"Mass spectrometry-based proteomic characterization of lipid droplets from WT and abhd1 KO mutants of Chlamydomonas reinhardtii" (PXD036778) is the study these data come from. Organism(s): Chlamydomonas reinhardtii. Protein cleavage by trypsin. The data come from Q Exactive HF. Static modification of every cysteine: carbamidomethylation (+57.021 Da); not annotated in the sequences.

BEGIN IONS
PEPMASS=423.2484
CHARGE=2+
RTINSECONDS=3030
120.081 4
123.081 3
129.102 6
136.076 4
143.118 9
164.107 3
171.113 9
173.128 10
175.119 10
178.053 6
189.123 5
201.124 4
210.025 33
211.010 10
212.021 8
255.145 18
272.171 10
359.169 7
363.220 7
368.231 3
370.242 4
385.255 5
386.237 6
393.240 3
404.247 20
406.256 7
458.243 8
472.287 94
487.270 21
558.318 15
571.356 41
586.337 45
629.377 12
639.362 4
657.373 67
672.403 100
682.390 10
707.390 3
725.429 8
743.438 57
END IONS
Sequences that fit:
1. KAVGMVAIG (fairly high)
PTMs: none
Precursor error: -2.1 ppm
Intensity explained: 23%
Order not shown by the fragments: K1-M5, I8-G9
Fragment annotation: {"189.123": "y2", "487.270": "b5", "586.337": "b6", "657.373": "b7", "171.113": "y2-H2O", "639.362": "b7-H2O", "629.377": "a7"}